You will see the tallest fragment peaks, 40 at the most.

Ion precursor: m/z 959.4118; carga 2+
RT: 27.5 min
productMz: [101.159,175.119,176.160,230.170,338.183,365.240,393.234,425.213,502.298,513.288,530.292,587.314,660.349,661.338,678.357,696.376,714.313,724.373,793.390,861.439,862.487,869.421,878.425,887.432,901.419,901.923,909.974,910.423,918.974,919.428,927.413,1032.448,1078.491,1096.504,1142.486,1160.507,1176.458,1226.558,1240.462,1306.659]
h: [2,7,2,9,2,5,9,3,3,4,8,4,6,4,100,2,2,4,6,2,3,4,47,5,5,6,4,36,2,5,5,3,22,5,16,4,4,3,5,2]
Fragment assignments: y1 175.119 | y2 338.183 | y3 425.213 | y6 678.357 | y7 793.390 | b1 393.234 | b2 530.292 | b3 587.314 | b4 724.373 | b8 1240.462 | y6-H2O 660.349 | y13-H3PO4^2 714.313 | b8-H3PO4 1142.486 | a1 365.240 | a2 502.298 | a4 696.376 | precursor-H3PO4^2 910.423 | precursor-CH4SO^2 927.413 | tag ion 230.170
Leading candidate: [TMT6plex]-YHGHS[Phospho]M[Oxidation]SDPGVSYR
Posterior probability: 55%
Lower-ranked matches: [TMT6plex]-YHGHSM[Oxidation]S[Phospho]DPGVSYR (confidence 45%)
The fragments leave the site open.
Protein: Pyruvate dehydrogenase E1 component subunit alpha, somatic form, mitochondrial (Pdha1, P35486); Residues: 289-302; Measured neutral mass: 1916.809 Da

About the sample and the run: The specimen is from Mus musculus. Conditions of this sample: material: liver; extract: phosphopeptides (IMAC enrichment). Digestion protease: trypsin. Data were collected with HCD fragmentation on Q Exactive Plus.